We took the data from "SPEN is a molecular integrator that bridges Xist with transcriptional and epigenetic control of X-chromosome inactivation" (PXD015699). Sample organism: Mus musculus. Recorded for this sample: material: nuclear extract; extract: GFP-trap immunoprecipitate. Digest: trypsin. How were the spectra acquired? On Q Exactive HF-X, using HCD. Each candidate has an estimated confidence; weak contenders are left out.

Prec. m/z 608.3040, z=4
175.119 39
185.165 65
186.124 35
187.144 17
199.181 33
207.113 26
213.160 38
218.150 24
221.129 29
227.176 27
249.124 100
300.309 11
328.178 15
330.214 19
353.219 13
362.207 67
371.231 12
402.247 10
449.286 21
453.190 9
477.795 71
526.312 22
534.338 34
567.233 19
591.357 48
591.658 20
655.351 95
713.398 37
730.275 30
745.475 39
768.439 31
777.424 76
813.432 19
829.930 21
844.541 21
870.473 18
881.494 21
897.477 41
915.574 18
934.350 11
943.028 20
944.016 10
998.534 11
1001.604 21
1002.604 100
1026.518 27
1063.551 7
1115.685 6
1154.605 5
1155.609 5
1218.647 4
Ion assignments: y1 = 175.119, y8++ = 449.286, y9++ = 477.795, y10++ = 534.338, y11++ = 591.357, y13++ = 713.398, y15++ = 777.424, b3 = 453.190, b4 = 567.233, internal AVSI = 371.231
Proposed peptide: EHWNYFGADENLGPVAVSIRR
Reliability: high
Chemical formula: C109H160N32O32 | Calculated monoisotopic mass: 2429.1876 Da | Error: -0.3 ppm | Explained intensity: 24% | Bonds covered: 9 of 20 | Source protein: Signal-induced proliferation-associated 1-like protein 1 (Sipa1l1, Q8C0T5) | Taxon: Mus musculus | Order not fixed by the main ion series: E1-W3, Y5-F6, G7-A8, D9-E10, P14-R20